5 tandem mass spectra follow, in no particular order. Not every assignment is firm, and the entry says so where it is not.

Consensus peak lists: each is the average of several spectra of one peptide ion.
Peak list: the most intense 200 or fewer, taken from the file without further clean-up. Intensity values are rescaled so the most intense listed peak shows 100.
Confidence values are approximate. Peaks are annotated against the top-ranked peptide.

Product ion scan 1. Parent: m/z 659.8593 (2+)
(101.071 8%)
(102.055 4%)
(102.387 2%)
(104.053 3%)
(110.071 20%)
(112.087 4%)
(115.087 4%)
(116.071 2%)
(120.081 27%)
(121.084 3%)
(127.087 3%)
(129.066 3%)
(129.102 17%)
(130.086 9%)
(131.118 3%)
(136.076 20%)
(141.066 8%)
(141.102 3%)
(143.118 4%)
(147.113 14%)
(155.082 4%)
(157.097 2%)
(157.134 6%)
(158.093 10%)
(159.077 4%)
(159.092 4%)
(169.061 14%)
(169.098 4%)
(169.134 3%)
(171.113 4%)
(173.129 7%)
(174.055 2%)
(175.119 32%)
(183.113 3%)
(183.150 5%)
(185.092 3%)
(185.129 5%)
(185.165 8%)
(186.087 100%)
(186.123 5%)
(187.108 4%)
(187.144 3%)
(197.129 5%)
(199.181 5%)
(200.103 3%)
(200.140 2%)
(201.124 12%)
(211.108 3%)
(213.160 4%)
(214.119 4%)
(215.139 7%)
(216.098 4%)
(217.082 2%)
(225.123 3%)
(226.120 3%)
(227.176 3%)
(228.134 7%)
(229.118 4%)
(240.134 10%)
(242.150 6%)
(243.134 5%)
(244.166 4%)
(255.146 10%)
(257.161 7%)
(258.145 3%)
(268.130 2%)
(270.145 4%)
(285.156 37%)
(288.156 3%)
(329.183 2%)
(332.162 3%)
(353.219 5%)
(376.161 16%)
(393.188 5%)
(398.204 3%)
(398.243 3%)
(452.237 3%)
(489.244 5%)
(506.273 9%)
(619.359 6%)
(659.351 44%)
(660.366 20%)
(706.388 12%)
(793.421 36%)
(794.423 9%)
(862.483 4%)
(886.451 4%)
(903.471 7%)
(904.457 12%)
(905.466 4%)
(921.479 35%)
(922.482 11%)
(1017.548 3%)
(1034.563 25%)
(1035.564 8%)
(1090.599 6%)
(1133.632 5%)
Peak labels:
175.119	y1 +R
393.188	y2 +W(diox)
506.273	y3 +L
619.359	y4 +I
706.388	y5 +S
793.421	y6 +S
921.479	y7 +Q
1034.563	y8 +L
1133.632	y9 +V
186.087	b2 +AN
285.156	b3 +V
398.243	b4 +L
376.161	y2-NH3
489.244	y3-NH3
903.471	y7-H2O
904.457	y7-NH3
452.237	y7-H2O(2+)
169.061	b2-NH3
268.130	b3-NH3
158.093	a2
257.161	a3
173.129	internal SI-CO
183.113	internal SI-H2O
185.165	internal VL-CO
186.123	internal NV-CO
199.181	internal IL-CO
201.124	internal SI
213.160	internal VL
214.119	internal NV
216.098	internal QS
227.176	internal IL
242.150	internal LQ
270.145	internal SSI-H2O
288.156	internal SSI
329.183	internal LQS
332.162	internal LW(diox)
101.071	imm. Q
112.087	imm. R-NH3
159.092	imm. W
794.423	y6 M+1
905.466	y7-NH3 M+1
922.482	y7 M+1
1035.564	y8 M+1
Putative peptide: ANVLQSSILW(diox)R, almost certain
Intensity explained: 59% | Bond coverage: 9 of 10 | Taxon: Escherichia coli

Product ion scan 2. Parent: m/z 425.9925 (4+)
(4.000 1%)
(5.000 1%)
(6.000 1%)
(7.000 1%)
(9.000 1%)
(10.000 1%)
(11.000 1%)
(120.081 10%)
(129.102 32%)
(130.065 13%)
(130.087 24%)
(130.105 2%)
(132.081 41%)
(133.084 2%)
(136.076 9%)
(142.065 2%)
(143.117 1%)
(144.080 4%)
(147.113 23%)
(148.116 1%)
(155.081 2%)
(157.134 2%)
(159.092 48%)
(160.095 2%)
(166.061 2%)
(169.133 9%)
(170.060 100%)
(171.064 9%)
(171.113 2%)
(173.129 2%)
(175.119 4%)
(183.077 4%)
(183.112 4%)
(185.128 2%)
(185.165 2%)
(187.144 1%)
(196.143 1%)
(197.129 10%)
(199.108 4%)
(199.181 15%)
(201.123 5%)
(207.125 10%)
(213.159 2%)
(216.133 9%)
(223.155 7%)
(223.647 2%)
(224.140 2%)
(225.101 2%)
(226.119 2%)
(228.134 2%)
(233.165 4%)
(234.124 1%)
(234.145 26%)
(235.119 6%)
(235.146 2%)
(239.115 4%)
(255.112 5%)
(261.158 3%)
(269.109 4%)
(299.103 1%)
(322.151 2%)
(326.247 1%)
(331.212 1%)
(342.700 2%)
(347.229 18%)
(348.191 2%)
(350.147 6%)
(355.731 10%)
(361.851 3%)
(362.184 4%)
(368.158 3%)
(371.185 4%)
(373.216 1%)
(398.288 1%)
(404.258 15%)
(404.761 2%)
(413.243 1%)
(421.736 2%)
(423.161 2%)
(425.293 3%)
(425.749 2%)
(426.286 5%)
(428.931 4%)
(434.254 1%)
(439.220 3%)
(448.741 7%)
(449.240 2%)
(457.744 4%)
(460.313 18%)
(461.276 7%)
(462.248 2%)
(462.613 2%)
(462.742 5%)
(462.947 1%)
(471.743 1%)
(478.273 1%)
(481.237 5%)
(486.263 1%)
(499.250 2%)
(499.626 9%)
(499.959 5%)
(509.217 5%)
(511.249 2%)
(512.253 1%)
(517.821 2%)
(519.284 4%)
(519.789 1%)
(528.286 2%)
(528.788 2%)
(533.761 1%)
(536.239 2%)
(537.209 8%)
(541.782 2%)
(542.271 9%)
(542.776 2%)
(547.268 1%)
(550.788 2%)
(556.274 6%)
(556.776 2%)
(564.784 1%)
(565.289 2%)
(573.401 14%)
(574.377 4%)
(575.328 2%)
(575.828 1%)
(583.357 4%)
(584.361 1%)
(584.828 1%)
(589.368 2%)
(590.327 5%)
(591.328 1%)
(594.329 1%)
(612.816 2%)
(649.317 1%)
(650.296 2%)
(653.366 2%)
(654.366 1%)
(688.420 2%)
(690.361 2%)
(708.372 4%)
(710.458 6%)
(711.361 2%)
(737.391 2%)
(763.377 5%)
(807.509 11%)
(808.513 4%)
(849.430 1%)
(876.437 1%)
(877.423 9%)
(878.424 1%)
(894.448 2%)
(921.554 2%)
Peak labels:
147.113	y1 +K
234.145	y2 +S
347.229	y3 +L
460.313	y4 +I
573.401	y5 +I
710.458	y6 +H
355.731	y6(2+)
807.509	y7 +P
404.258	y7(2+)
921.554	y8 +N
461.276	y8(2+)
517.821	y9(2+) +I
428.931	y11(3+) +HL
462.613	y12(3+) +T
894.448	b7
564.784	b9(2+) +PH
129.102	y1-H2O
130.087	y1-NH3
216.133	y2-H2O
299.103	b2-NH3
537.209	b4-NH3
269.109	b4-NH3(2+)
650.296	b5-NH3
763.377	b6-NH3
876.437	b7-H2O
877.423	b7-NH3
556.274	b9-NH3(2+)
612.816	b10-NH3(2+)
421.736	p-NH3(4+)
350.147	internal Q(deam)TH-H2O
368.158	internal Q(deam)TH
462.248	internal INPH
478.273	internal HLIN
481.237	internal Q(deam)THL
574.377	internal PHIIL
159.092	imm. W
130.105	y1-H2O M+1
148.116	y1 M+1
160.095	imm. W M+1
235.146	y2 M+1
404.761	y7(2+) M+1
462.947	y12(3+) M+1
556.776	b9-NH3(2+) M+1
808.513	y7 M+1
878.424	b7-NH3 M+1
Putative peptide: WQ(deam)THLINPHIILSK, almost certain
Intensity explained: 43% | Bond coverage: 11 of 13 | Taxon: Escherichia coli

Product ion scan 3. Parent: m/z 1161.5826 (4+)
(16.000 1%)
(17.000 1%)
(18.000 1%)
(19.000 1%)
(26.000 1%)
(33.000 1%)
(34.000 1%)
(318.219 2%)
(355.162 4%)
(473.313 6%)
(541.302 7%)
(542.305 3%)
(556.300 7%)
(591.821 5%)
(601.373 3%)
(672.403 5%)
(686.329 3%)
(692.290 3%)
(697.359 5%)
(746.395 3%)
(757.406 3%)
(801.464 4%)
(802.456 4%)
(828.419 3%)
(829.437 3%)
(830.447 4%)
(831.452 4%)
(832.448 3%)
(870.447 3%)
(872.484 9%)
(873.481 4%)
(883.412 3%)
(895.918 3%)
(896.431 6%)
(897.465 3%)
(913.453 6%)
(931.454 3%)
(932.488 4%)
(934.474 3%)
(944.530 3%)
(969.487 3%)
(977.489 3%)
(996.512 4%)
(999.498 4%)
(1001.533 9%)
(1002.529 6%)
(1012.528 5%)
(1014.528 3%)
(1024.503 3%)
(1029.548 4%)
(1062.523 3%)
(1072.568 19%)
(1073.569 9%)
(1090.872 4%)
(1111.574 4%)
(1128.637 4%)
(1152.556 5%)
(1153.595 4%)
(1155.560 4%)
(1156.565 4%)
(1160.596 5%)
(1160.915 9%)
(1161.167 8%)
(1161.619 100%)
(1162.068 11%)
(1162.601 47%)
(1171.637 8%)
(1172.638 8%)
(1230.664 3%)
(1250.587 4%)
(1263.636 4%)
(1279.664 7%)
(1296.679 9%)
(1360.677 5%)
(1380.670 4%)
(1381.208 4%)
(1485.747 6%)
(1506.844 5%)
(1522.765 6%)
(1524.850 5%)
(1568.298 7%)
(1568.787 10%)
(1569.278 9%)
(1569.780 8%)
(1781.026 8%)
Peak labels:
473.313	y5
601.373	y6 +Q
672.403	y7 +A
801.464	y8 +E
872.484	y9 +A
1001.533	y10 +E
1072.568	y11 +A
1171.637	y12 +V
1485.747	y15 +DQA
686.329	b6
913.453	b9 +GGL
1012.528	b10 +V
1111.574	b11 +V
896.431	b9-NH3
1279.664	b13-H2O
355.162	internal PEQ
802.456	y8 M+1
873.481	y9 M+1
1002.529	y10 M+1
1073.569	y11 M+1
1172.638	y12 M+1
Putative peptide: WQSGLNGGLVVAN(deam)PIPEQFAMPEHTIN(deam)AAIDQAVAEAEAQGVIGK, about even; or WQSGLNGGLVVANPIPEQ(deam)FAMPEHTIN(deam)AAIDQAVAEAEAQGVIGK, less likely; or WQSGLNGGLVVANPIPEQFAMPEHTIN(deam)AAIDQ(deam)AVAEAEAQGVIGK, less likely
Too few site-determining ions to place the modification firmly.
Taxon: Escherichia coli

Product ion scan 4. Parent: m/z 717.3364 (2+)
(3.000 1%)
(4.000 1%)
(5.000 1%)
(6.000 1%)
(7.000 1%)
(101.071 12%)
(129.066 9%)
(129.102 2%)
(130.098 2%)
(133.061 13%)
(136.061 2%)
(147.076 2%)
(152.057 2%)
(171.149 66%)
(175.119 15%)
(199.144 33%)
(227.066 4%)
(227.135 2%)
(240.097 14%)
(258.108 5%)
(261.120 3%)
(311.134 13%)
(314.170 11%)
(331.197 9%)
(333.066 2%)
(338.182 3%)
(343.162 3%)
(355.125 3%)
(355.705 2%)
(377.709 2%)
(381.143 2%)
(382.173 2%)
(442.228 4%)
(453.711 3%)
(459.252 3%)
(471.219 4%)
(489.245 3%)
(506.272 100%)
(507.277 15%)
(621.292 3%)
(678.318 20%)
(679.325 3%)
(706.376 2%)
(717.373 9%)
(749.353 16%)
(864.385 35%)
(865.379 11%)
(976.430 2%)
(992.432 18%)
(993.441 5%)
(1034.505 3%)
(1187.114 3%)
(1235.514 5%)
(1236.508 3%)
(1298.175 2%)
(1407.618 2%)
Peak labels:
175.119	y1 +R
338.182	y2 +Y
506.272	y4 +PA
621.292	y5 +D
678.318	y6 +G
749.353	y7 +A
864.385	y8 +N(deam)
992.432	y9 +Q
1235.514	y11 +DQ
199.144	b2 +VV
314.170	b3 +D
442.228	b4 +Q
489.245	y4-NH3
171.149	a2
129.066	internal AG
343.162	internal VDQ
471.219	internal VDQQ
101.071	imm. Q
507.277	y4 M+1
679.325	y6 M+1
865.379	y8 M+1
993.441	y9 M+1
1236.508	y11 M+1
Putative peptide: VVDQQN(deam)AGDPAYR, almost certain
Intensity explained: 77% | Bond coverage: 10 of 12 | Taxon: Escherichia coli

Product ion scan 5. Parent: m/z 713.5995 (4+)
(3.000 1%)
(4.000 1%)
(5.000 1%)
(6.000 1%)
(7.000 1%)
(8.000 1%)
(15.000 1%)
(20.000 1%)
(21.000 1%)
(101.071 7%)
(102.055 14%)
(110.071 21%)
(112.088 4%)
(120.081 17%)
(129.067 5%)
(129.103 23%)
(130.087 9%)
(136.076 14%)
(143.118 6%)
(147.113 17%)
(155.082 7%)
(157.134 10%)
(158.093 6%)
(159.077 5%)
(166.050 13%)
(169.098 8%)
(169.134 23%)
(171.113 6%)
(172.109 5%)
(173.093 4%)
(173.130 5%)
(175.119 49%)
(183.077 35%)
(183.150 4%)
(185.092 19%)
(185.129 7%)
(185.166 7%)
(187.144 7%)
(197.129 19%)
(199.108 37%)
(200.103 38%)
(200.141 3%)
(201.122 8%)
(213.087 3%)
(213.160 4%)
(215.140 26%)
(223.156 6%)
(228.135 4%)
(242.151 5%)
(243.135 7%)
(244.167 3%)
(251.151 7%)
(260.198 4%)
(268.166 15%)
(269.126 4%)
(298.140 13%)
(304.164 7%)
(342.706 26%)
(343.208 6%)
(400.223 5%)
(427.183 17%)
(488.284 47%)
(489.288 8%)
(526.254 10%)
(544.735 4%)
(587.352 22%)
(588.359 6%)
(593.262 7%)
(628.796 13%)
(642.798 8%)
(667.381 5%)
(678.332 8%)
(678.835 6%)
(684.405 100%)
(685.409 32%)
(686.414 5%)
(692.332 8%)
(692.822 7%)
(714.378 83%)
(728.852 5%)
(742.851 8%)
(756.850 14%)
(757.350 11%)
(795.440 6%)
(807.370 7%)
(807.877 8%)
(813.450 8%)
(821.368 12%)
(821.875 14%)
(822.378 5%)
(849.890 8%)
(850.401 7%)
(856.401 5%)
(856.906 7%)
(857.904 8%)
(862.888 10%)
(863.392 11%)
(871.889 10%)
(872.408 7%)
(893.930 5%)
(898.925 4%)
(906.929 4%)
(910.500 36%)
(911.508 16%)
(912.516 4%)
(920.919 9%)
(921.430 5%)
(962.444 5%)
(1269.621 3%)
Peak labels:
175.119	y1 +R
304.164	y2 +E
488.284	y4 +AI
587.352	y5 +V
684.405	y6 +P
342.706	y6(2+)
813.450	y7 +E
910.500	y8 +P
200.103	b2 +AQ
158.093	y1-NH3
400.223	y3-NH3
667.381	y6-NH3
795.440	y7-H2O
857.904	y15-NH3(2+)
183.077	b2-NH3
172.109	a2
268.166	internal PVA
298.140	internal PEA
427.183	internal PEAE
526.254	internal PEAEV
101.071	imm. Q
102.055	imm. E
112.088	imm. R-NH3
343.208	y6(2+) M+1
489.288	y4 M+1
588.359	y5 M+1
685.409	y6 M+1
686.414	y6 M+2
911.508	y8 M+1
912.516	y8 M+2
Putative peptide: AQPEAEVVAQPEPVVEETPEPVAIER with a potassium ion in place of a proton (+37.956 Da) (unlocalised), highly likely
Taxon: Escherichia coli

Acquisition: Sampled organism(s): Escherichia coli. Acquired with HCD fragmentation.